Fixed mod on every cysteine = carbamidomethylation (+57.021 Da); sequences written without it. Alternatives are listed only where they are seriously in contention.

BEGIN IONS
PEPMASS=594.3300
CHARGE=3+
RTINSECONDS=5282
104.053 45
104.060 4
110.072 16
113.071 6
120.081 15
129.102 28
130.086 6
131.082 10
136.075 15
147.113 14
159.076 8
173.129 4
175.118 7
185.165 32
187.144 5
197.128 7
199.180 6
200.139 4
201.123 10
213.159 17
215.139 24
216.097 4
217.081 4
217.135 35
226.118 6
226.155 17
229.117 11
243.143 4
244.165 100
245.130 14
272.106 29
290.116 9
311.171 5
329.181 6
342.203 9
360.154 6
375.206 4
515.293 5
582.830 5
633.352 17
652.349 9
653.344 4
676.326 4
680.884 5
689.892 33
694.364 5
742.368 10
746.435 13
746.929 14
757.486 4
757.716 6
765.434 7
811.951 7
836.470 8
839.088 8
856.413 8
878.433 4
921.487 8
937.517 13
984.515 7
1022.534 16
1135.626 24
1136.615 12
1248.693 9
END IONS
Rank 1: GTMILTNLTALHRDPK 99%
Molecular formula: C77H133N23O23S
Explained intensity: 62%
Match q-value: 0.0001
Taxon: Mus musculus
Residues whose order the peaks leave open: G1-T2, N7-L8, R13-D14
Annotated peaks: immonium M 104.053 | immonium H 110.072 | y1-H2O 129.102 | y1-NH3 130.086 | a2 131.082 | y1 147.113 | b2 159.076 | int LT-CO 187.144 | int LT-H2O 197.128 | int LT 215.139 | int TN 216.097 | int MI-CO 217.135 | y2-H2O 226.155 | y2 244.165 | int MI 245.130 | b3-H2O 272.106 | b3 290.116 | int LTN-H2O 311.171 | int LTN 329.181 | y4 515.293 | y10(2+) 582.830 | y11(2+) 633.352 | y5 652.349 | y12-H2O(2+) 680.884 | y12(2+) 689.892 | y13(2+) 746.435 | y6 765.434 | y14(2+) 811.951 | y7 836.470 | y8 937.517

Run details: Sample from Mus musculus. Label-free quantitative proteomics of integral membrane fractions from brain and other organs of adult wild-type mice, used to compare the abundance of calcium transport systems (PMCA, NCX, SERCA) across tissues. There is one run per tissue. The sample: genotype: wild type; material: kidney; extract: integral membrane fraction (carbonate-extracted); time: adult. Enzymatic digestion was performed using trypsin.